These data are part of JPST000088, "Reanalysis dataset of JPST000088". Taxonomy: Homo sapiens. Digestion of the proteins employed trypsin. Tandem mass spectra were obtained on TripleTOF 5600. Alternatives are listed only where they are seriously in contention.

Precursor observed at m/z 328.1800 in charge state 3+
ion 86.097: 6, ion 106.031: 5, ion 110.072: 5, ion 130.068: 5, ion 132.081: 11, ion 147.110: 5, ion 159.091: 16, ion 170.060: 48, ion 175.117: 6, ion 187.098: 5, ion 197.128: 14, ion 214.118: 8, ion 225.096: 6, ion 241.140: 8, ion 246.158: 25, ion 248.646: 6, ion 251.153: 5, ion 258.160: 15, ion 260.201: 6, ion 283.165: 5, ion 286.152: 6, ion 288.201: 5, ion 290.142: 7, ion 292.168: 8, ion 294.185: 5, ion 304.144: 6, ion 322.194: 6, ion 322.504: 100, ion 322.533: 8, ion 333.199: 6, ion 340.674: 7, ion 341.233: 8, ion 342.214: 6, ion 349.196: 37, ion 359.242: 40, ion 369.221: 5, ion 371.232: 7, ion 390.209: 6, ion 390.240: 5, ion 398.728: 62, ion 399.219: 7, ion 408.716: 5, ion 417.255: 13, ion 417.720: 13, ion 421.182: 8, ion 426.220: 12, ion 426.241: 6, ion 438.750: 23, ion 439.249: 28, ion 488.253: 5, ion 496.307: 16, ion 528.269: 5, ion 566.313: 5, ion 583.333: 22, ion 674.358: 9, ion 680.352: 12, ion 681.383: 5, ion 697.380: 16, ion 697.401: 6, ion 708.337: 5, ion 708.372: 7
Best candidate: WVNSHLAR [near certain]
Molecular formula: C44H67N15O11; Calculated monoisotopic mass: 981.5144 Da; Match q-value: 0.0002; Order taken from the database: none
Explained peaks:
86.097: imm. L/I
110.072: imm. H
159.091: imm. W
175.117: y1
214.118: int(VN)
246.158: y2
251.153: int(HL)
258.160: a2
283.165: y5-H2O^2
286.152: b2
292.168: y5^2
322.504: precursor-NH3^3
340.674: y6-NH3^2
341.233: y3-H2O
342.214: y3-NH3
349.196: y6^2
359.242: y3
390.209: y7-NH3^2
398.728: y7^2
496.307: y4
566.313: y5-NH3
583.333: y5
680.352: y6-NH3
697.380: y6